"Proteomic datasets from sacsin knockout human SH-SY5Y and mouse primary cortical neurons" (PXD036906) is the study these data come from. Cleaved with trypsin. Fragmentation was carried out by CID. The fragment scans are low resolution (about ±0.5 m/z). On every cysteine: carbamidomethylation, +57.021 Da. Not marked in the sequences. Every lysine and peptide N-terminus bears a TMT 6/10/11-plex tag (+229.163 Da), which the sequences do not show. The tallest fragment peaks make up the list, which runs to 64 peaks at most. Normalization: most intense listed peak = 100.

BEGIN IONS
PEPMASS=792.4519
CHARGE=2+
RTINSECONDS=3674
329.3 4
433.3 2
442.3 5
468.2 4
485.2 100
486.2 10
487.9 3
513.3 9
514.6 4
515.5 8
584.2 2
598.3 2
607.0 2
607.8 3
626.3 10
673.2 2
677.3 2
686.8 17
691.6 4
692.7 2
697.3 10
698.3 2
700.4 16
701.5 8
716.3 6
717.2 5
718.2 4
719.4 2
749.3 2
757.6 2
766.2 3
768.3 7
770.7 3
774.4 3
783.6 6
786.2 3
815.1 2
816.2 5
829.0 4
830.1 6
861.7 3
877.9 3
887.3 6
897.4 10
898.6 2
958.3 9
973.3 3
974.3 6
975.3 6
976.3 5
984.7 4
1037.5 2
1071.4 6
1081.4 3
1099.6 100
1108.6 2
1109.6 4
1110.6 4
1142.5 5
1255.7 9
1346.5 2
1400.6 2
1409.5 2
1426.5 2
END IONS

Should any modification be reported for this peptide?
Negative.

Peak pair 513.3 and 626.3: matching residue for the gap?
Observed 113.0, residue mass 113.1, matched to leucine or isoleucine (L/I).

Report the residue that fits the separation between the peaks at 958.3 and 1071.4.
The separation is 113.1, consistent with leucine or isoleucine (L/I) at residue mass 113.1.

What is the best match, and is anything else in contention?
{"VLALAAESDPNVR": "99%"}

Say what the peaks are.
b1 = 329.3; b2 = 442.3; y4-NH3 = 468.2; y4 or a3 = 485.2; b3 = 513.3; b4 = 626.3; b5 = 697.3; b5 M+1 = 698.3; b6 = 768.3; y7 = 816.2; y8 = 887.3; b7 = 897.4; y9 = 958.3; b8 = 984.7; y10 = 1071.4; b9-H2O = 1081.4; b9 = 1099.6; y11 = 1142.5; y12 = 1255.7

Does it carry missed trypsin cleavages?
None present.

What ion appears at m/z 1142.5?
Ion: y11. m/z: 1142.5. Corresponds to the last 11 residues (ALAAESDPNVR), charge 1+.

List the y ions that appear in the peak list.
y7, y8, y9, y10, y11 and y12.